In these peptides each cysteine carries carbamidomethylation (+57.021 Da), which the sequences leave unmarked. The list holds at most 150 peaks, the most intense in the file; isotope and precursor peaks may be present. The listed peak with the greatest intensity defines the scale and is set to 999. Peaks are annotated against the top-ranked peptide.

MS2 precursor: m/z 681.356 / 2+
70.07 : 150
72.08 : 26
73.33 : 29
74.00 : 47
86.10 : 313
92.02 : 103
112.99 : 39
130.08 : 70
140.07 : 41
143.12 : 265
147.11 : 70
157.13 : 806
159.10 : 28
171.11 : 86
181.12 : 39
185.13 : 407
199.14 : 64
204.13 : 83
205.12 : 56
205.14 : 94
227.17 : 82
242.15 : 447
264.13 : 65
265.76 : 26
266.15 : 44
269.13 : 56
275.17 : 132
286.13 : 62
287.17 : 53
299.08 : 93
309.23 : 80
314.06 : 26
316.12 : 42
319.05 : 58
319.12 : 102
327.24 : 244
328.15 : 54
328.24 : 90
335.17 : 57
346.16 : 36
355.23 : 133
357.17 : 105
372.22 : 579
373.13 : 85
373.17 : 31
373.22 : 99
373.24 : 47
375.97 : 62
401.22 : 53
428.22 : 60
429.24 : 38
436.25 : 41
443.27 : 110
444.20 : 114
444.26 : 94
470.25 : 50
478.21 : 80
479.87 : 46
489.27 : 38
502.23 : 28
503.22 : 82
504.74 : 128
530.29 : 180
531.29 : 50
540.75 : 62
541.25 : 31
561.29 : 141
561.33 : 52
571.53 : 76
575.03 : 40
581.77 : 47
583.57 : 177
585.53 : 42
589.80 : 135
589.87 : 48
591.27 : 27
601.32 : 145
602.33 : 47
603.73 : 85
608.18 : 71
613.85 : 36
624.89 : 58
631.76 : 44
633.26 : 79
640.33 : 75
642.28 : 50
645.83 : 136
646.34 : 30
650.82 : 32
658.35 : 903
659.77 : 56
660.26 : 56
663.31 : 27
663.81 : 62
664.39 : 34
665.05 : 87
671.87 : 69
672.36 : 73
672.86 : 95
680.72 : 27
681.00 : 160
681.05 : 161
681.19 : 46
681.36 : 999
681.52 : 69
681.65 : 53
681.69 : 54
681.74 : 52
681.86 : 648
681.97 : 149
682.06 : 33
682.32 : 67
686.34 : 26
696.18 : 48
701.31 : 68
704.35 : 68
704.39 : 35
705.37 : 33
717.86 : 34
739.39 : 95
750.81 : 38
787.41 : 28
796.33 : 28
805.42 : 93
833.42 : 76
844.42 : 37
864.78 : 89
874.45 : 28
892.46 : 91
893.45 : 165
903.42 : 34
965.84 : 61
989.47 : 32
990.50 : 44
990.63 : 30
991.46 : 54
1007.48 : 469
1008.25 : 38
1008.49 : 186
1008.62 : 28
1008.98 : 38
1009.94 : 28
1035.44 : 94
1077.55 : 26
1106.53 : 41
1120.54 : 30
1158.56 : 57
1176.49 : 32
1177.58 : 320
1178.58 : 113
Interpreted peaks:
prec++	681.36
y8	658.35
a2	157.13
y4	372.22
y11	1007.48
b3	242.15
b2	185.13
y13	1177.58
immonium L/I	86.10
IG-CO internal	143.12
y11 isotope	1008.49
y6	530.29
immonium P	70.07
y7	601.32
y14++	645.83
b4	355.23
y3	275.17
y13 isotope	1178.58
y5	443.27
prec-H2O++ isotope	672.86
y9	805.42
y10	892.46
IG internal	171.11
y2	204.13
y8-H2O	640.33
prec-H2O++	672.36
y1-NH3	130.08
y1	147.11
b7	704.35
b13	1158.56
b5	470.25
y7 isotope	602.33
b11	990.50
y11-H2O	989.47
GIN(+0.98)S internal	373.17
y12	1120.54
y14++ isotope	646.34
y10-H2O	874.45
y9-H2O	787.41
b7-H2O	686.34
Proposed peptides:
1) AIGIN(+0.98)SFGASAPAGK (99%)
Modifications: deamidation on N5
Molecular formula: C60H96N16O20
Calculated mass: 1360.6987 Da
Share of listed intensity explained: 51%
Bond coverage: 14 of 14
Precursor neutral mass: 1360.697 Da
Order not fixed by the main ion series: none

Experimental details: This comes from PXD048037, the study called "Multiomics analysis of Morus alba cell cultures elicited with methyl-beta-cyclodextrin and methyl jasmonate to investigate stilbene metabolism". Sample source (organism): Morus alba. Conditions of this sample: material: suspension culture cells; extract: total protein, phenol extraction, tryptic digest. For digestion, trypsin was used. Instrument: 6550 iFunnel Q-TOF LC/MS; fragmentation: CID.